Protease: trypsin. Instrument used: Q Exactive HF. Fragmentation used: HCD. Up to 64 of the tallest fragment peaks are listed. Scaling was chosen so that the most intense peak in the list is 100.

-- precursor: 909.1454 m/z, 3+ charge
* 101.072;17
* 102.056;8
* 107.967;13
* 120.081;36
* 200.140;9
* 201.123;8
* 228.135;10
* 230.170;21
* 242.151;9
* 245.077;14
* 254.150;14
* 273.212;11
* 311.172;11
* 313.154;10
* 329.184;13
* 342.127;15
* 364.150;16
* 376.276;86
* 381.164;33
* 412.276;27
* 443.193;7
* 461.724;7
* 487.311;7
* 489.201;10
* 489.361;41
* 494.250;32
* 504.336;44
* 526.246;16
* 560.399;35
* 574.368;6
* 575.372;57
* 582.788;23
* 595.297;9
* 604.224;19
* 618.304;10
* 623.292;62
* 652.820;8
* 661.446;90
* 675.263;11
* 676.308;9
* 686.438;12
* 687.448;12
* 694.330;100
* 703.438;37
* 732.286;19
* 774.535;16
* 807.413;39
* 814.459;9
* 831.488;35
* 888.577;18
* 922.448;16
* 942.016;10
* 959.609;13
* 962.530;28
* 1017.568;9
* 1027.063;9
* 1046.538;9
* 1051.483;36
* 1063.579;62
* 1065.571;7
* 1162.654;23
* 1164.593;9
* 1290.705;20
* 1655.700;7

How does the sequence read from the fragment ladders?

The precursor m/z of 909.1454 at charge 3+ translates to a neutral mass of 2724.414 Da.

y series, reading in from the C-terminus, initial value water plus a proton (19.018):
y1 376.276: +357.258 = K(+229.16)
y2 504.336: +128.060 = Q
y3 575.372: +71.036 = A
y4 703.438: +128.066 = Q
y5 831.488: +128.050 = Q
y6 962.530: +131.042 = M
y7 1063.579: +101.049 = T
y8 1162.654: +99.075 = V
y9 1290.705: +128.051 = Q
Subtracting the last y ion from MH+: 1434.72 = residues not identified by this step

b series, read from the N-terminus, beginning at a proton (1.007):
b1 381.164: +380.157 = C(+47.98) with the terminal +229.16
b2 494.250: +113.086 = L/I
b3 623.292: +129.042 = E
b4 694.330: +71.038 = A
b5 807.413: +113.083 = L/I
b6 922.448: +115.035 = D
b7 1051.483: +129.035 = E

From b 1051.483, y 1290.705 and the neutral mass: 384.24 = residues not identified by this step

Partial sequence: [TMT6plex]-C[Trioxidation]LEALDE[gap 384.24]QVTMQQAQK[TMT6plex]. L stands for leucine or isoleucine, which have the same mass.

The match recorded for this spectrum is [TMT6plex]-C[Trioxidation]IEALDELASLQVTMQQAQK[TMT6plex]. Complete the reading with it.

LASL weighs 384.237, for the gap of 384.24.
The peptide's calculated mass is 2724.408 Da.

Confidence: 0.90
Marked peaks: imm Q (101.072) | imm E (102.056) | internal QV-CO (200.140) | internal SL (201.123) | internal QV (228.135) | intact tag (230.170) | internal LQ (242.151) | internal DE (245.077) | internal SLQ-H2O (311.172) | internal SLQ (329.184) | y1 (376.276) | b1 (381.164) | y2-NH3 (487.311) | b2 (494.250) | y2 (504.336) | y3 (575.372) | a3 (595.297) | b3 (623.292) | b4 (694.330) | y4 (703.438) | b5 (807.413) | y5-NH3 (814.459) | y5 (831.488) | b6 (922.448) | y6 (962.530) | b7 (1051.483) | y7 (1063.579) | y8 (1162.654) | y9 (1290.705)